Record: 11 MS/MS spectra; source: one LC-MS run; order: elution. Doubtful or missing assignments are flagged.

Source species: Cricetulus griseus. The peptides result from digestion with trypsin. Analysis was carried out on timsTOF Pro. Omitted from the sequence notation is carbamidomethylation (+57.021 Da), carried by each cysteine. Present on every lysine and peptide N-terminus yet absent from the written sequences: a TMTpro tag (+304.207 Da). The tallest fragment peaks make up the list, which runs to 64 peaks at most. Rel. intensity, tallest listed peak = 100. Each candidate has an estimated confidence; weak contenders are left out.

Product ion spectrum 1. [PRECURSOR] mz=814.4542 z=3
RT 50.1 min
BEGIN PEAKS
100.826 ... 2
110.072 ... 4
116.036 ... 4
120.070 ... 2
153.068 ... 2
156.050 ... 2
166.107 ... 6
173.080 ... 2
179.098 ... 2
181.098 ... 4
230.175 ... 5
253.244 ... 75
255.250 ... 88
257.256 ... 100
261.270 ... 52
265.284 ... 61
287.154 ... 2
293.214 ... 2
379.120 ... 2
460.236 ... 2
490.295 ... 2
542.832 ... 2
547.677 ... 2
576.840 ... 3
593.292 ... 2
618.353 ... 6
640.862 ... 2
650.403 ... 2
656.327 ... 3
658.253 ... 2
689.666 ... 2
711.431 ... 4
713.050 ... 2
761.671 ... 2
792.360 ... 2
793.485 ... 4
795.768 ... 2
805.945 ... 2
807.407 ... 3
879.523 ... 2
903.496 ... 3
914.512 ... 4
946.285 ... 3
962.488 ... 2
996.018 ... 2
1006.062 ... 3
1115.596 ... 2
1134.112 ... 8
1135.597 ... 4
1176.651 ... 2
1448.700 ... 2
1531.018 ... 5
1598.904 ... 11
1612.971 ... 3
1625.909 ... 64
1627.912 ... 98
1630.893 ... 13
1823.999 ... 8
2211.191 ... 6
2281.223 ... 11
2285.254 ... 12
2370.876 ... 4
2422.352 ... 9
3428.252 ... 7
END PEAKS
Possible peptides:
1) QGQPQAGGDGKTEQK	high, 90%
Theoretical neutral mass: 2440.3492 Da; Protein match: Heterogeneous nuclear ribonucleoprotein U (Hnrnpu, A0A8C2MNN1); Protein's organism: Cricetulus griseus; Observed mass: 2440.341 Da
Matched peaks: y10 at 1598.904, y12 at 1823.999, b2 at 490.295, b3 at 618.353, b6 at 914.512, b14 2+ at 996.018, y12-H2O 2+ at 903.496

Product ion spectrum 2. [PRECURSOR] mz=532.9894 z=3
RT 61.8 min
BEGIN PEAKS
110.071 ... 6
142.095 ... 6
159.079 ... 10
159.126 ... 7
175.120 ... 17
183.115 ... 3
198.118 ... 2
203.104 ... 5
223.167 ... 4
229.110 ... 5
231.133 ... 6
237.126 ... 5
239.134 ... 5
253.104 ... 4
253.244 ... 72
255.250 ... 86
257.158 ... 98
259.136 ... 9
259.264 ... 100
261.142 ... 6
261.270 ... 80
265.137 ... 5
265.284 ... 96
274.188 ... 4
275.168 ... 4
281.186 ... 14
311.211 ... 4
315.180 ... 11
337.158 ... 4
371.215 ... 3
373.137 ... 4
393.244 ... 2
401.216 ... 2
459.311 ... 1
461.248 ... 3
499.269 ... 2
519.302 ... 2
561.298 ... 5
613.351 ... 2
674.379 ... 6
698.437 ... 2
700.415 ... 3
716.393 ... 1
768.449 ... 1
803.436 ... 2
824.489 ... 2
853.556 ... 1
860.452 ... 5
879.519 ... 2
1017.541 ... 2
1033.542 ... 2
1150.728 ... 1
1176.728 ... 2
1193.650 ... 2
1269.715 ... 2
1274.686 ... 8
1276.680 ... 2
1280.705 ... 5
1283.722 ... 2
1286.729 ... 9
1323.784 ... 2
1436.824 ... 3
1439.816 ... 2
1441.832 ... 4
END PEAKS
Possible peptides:
1) KGEITGEVR	moderate, 65%
2) KGELTGEVR	very low, 35%
These differ only by I and L, which have the same mass.
Observed mass: 1595.946 Da
Matched peaks (first sequence): y1 at 175.120, y2 at 274.188, y5 at 561.298, y6 at 674.379, y7 at 803.436, y8 at 860.452, b7 at 1323.784, y2-NH3 at 257.158, b6-H2O at 1176.728

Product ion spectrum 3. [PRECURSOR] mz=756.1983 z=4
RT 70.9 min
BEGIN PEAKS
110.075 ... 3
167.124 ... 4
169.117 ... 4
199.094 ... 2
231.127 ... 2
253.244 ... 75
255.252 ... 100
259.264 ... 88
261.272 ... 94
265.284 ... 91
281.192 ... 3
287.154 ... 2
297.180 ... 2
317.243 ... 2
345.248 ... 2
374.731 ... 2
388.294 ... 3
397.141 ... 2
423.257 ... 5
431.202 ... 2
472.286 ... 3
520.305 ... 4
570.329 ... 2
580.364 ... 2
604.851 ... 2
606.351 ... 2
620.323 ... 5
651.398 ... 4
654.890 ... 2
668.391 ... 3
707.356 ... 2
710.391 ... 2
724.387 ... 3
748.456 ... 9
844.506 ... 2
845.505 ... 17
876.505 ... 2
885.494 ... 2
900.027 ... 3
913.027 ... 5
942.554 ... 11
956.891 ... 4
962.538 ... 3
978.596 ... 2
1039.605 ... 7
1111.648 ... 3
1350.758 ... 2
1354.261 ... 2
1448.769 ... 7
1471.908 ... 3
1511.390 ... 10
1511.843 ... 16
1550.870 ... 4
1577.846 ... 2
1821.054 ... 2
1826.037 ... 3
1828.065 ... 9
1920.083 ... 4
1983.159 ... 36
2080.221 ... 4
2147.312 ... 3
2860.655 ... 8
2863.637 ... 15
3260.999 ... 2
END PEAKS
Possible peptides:
1) EADSKPVSQKPPPPAEK	very high, 99%
Theoretical neutral mass: 3020.7653 Da; Observed mass: 3020.764 Da
Matched peaks: y2 at 580.364, y3 at 651.398, y4 at 748.456, y4 2+ at 374.731, y5 at 845.505, y5 2+ at 423.257, y6 at 942.554, y7 at 1039.605, y7 2+ at 520.305, y8 at 1471.908, b3 at 620.323, b4 at 707.356, b5 2+ at 570.329, b7 2+ at 668.391, b9 at 1550.870, b10 at 1983.159, b11 at 2080.221, precursor 2+ at 1511.390

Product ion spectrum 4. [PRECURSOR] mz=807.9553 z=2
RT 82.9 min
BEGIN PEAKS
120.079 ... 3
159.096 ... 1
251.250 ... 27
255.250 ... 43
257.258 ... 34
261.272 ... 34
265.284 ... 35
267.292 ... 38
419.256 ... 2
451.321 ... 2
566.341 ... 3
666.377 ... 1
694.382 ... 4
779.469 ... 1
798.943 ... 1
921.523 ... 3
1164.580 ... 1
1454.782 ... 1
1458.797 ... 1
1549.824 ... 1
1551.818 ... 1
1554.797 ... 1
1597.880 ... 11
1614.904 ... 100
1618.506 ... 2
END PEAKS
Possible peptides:
1) NFQLNQDK	high, 90%
Theoretical neutral mass: 1613.9023 Da; Protein match: Proteasome maturation protein (Pomp, G3GWH3); Protein's organism: Cricetulus griseus; Observed mass: 1613.896 Da
Matched peaks: y1 at 451.321, y2 at 566.341, b1 at 419.256, b3 at 694.382, b5 at 921.523, b7 at 1164.580, a3 at 666.377, precursor-H2O 2+ at 798.943, precursor at 1614.904, imm(F) at 120.079

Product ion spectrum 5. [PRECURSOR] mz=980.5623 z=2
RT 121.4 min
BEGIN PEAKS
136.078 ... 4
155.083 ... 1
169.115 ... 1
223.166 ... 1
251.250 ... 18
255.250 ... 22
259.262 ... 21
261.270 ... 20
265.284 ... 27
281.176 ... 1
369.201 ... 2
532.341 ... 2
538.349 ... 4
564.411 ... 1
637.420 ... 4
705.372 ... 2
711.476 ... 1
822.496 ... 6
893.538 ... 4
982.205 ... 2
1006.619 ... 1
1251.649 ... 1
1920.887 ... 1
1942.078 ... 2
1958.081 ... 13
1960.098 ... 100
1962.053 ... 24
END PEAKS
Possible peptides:
1) TSPDGPYQVFLK	high, 90%
Theoretical neutral mass: 1959.0963 Da; Observed mass: 1959.110 Da
Matched peaks: y2 at 564.411, y3 at 711.476, b4 at 705.372, precursor at 1960.098, imm(Y) at 136.078

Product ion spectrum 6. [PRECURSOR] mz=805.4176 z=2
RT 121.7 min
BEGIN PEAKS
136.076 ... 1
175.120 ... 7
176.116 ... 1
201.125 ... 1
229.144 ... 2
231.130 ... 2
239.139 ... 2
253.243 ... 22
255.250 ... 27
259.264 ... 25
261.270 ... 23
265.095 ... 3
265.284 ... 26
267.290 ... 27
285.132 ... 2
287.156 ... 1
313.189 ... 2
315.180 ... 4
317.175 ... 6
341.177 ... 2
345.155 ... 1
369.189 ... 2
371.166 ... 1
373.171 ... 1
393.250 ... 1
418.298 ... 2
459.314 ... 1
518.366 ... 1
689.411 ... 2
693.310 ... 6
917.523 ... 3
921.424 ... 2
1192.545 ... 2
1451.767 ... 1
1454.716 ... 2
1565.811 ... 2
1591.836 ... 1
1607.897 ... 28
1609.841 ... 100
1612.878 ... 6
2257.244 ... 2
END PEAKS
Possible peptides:
1) LGVDLDACTWR	high, 90%
Theoretical neutral mass: 1608.8255 Da; Observed mass: 1608.821 Da
Matched peaks: y1 at 175.120, y5 at 693.310, y7 at 921.424, y10 at 1192.545, b1 at 418.298, b4 at 689.411, b6 at 917.523, precursor at 1609.841

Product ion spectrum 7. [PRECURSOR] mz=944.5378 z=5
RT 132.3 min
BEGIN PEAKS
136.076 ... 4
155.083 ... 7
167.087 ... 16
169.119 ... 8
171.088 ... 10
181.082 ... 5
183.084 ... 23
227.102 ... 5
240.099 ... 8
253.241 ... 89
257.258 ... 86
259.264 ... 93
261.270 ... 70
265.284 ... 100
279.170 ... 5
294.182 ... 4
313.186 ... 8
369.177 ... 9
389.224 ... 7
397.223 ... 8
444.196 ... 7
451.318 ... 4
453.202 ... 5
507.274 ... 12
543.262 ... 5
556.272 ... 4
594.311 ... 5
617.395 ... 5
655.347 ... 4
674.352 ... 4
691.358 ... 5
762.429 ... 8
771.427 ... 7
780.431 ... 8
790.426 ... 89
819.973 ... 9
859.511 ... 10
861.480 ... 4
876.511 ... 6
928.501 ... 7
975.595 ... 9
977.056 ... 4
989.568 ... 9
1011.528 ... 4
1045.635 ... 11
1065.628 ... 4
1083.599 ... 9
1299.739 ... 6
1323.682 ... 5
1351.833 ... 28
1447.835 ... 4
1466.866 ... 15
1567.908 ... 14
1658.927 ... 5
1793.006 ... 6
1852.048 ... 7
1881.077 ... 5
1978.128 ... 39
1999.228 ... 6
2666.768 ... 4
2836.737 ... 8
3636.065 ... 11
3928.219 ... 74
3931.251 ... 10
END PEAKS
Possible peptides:
1) SDSPVPPVPTSTGPKPSTTSIVPELATDPELEKK	high, 90%
Theoretical neutral mass: 4717.6424 Da; Observed mass: 4717.653 Da
Matched peaks: y1 at 451.318, y6 at 1351.833, y7 at 1466.866, y8 at 1567.908, y9 2+ at 819.973, y10 2+ at 876.511, y11 at 1881.077, y12 at 1978.128, y12 2+ at 989.568, y26 at 3636.065, b2 at 507.274, b3 at 594.311, b4 at 691.358, b5 at 790.426, b8 at 1083.599, a5 at 762.429, internal PVP at 294.182, internal KPS at 617.395

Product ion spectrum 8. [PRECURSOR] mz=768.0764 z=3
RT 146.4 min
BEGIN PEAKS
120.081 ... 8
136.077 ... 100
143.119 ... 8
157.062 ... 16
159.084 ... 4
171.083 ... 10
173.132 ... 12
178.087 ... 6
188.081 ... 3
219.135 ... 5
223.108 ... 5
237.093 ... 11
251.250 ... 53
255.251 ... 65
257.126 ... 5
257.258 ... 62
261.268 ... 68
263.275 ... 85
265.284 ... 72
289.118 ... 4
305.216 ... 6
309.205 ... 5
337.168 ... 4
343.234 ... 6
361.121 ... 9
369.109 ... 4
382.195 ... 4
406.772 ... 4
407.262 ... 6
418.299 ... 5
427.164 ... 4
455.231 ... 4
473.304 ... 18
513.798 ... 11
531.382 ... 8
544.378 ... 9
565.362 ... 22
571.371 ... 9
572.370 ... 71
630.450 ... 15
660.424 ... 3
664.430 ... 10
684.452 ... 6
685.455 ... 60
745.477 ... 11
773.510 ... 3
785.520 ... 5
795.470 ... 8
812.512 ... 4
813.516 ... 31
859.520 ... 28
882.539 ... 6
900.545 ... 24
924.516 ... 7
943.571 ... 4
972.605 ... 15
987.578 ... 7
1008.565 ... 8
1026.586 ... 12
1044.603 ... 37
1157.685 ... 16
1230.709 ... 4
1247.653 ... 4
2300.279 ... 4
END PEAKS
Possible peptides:
1) ILVDNLCDMEMVNK	high, 90%
Theoretical neutral mass: 2301.2028 Da; Observed mass: 2301.207 Da
Matched peaks: y2 at 565.362, y3 at 664.430, y4 at 795.470, y5 at 924.516, b1 at 418.299, b2 at 531.382, b3 at 630.450, b4 at 745.477, b5 at 859.520, b6 at 972.605, b8 at 1247.653, cleaved tag at 305.216

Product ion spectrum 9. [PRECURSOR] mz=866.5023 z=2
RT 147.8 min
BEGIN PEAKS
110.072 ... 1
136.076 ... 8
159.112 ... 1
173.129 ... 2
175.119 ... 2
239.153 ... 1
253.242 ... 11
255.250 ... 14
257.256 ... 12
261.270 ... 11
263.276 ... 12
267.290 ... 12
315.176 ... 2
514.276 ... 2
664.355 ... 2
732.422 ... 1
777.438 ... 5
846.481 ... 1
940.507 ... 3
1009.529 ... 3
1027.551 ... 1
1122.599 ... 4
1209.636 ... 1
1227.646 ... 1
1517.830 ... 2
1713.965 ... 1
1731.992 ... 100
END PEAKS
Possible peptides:
1) ELGQLEAQLASLR	low, 60%
2) none of these	low, 40%
Observed mass: 1730.990 Da
Matched peaks: y1 at 175.119, b4 at 732.422, precursor at 1731.992

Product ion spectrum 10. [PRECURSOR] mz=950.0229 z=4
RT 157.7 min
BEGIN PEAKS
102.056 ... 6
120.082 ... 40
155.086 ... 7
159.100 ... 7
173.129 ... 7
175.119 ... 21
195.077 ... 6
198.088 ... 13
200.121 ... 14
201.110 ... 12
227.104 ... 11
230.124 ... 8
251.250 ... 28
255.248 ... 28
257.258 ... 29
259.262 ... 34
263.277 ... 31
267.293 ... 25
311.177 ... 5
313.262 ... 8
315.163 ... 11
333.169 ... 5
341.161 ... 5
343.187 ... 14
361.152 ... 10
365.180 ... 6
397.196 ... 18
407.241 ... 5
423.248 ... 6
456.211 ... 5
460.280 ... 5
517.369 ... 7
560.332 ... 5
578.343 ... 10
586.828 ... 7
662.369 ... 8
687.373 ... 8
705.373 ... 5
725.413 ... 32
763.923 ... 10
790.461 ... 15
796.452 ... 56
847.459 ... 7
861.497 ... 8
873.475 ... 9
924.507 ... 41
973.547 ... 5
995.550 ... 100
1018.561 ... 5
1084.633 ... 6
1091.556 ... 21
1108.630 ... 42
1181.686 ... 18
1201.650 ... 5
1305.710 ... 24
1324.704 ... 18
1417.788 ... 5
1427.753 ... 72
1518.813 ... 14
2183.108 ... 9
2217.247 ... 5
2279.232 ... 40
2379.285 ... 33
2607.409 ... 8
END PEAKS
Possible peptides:
1) IVSGEAETVQVTPENLQDFVGKPVFTVER	high, 90%
Theoretical neutral mass: 3796.0544 Da; Protein match: Lon protease homolog, mitochondrial (Lonp1, A0A9J7G0I4); Protein's organism: Cricetulus griseus; Observed mass: 3796.062 Da
Matched peaks: y1 at 175.119, y7 at 847.459, y17 at 2279.232, y20 at 2607.409, b2 at 517.369, b5 at 790.461, b6 at 861.497, b11 at 1417.788, b12 at 1518.813, y15-NH3 2+ at 1018.561, imm(E) at 102.056, imm(F) at 120.082

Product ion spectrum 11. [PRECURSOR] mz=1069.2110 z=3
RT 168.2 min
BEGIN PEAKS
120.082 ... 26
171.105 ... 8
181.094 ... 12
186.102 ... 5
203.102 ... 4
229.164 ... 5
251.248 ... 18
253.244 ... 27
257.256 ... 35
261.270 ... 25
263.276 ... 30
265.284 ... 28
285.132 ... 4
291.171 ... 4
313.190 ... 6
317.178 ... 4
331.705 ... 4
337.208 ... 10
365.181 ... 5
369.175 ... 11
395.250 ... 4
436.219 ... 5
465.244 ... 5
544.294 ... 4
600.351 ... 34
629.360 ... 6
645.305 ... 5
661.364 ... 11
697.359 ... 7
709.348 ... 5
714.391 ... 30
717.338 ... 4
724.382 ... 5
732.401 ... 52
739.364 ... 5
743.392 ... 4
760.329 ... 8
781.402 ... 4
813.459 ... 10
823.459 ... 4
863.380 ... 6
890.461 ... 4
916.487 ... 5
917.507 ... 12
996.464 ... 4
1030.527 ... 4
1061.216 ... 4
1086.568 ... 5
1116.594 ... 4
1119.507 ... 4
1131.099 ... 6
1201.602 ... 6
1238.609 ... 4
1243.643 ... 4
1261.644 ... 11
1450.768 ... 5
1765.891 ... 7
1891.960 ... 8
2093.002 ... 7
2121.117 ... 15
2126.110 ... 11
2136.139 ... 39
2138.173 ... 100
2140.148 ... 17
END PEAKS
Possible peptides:
1) CPVAPSPTFVSTDDLLDCLVNPQVTR	high, 90%
Theoretical neutral mass: 3204.6120 Da; Observed mass: 3204.611 Da
Matched peaks: y5 at 600.351, y6 at 714.391, y7 at 813.459, y9 at 1086.568, y10 at 1201.602, b1 at 465.244, b3 at 661.364, b4 at 732.401, b6 at 916.487, b9 at 1261.644, b15 at 1891.960, y6-NH3 at 697.359, b2-H2O at 544.294, b9-H2O at 1243.643, imm(F) at 120.082